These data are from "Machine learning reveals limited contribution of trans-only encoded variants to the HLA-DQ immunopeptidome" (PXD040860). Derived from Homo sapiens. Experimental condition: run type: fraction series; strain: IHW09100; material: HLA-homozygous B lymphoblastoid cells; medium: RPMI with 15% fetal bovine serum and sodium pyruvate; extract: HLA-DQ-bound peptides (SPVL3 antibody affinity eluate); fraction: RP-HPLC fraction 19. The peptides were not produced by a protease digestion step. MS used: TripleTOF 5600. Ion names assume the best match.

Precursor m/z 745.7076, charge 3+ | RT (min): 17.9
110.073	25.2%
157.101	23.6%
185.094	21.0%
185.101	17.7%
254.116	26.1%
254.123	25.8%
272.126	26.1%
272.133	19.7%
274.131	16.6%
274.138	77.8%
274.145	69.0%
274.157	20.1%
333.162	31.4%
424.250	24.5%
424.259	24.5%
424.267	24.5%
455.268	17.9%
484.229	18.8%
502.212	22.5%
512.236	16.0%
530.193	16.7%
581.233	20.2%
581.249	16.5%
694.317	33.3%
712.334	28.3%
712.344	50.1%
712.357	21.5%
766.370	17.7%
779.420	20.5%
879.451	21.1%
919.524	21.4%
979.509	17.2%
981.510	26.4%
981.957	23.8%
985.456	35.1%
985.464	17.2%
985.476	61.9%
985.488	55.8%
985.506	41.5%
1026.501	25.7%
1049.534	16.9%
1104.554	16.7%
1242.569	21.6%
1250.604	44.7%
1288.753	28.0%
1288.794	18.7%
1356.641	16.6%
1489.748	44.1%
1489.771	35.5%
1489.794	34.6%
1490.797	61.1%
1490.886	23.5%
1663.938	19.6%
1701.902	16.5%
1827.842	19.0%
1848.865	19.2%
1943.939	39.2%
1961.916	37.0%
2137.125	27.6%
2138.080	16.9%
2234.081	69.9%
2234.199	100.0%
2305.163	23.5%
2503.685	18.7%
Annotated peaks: 274.138: y3; 985.476: y9; 712.344: internal PNYHSL; 1250.604: b13; 1943.939: b19-H2O; 1961.916: b19; 981.510: b19^2; 254.116: b3-H2O; 272.126: b3; 110.073: imm H; 424.259: internal PPTK; 157.101: a2; 502.212: internal NYHS; 1242.569: y12; 185.094: b2; 1848.865: b18; 484.229: y9-H2O^2; 2138.080: y21; 1104.554: b12-NH3; 1356.641: y13
Potential peptides:
1. PSSPPTKALNGAEPNYHSLPSA (highly likely)
Mods: none
Share of listed intensity explained: 33%
Cleavages seen: 8 of 21
From protein: Ragulator complex protein LAMTOR1 (LAMTOR1, Q6IAA8)
Neutral mass: 2234.101 Da
Residues whose order the peaks leave open: P4-L9, G11-E13, P14-S18, P20-A22